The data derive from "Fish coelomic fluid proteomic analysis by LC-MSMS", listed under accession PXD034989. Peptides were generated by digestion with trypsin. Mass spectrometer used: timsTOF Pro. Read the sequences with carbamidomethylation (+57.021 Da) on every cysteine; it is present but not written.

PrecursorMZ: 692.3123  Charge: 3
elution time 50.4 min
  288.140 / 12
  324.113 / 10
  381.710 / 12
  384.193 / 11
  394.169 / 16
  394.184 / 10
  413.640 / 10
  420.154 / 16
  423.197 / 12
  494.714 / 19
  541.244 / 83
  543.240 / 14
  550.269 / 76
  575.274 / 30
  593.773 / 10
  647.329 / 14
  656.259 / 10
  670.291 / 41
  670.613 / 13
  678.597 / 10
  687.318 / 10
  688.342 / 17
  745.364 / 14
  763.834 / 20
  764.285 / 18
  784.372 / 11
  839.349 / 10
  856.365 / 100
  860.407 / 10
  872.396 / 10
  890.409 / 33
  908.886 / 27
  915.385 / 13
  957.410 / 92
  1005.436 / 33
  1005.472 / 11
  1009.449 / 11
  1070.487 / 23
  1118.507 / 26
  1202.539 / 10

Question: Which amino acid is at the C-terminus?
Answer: Lysine, symbol K.

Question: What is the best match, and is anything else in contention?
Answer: {"IQHGNPNEDLTWEFSCK": "firm"}

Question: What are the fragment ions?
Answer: y3 (394.169); b9-NH3^2 (494.714); y4 (541.244); b5 (550.269); b6 (647.329); y5 (670.291); y6-NH3 (839.349); y6 (856.365); b8-H2O (872.396); b8 (890.409); y15-NH3^2 (908.886); y7 (957.410); b9 (1005.436); y8 (1070.487); b10 (1118.507); b11-NH3 (1202.539)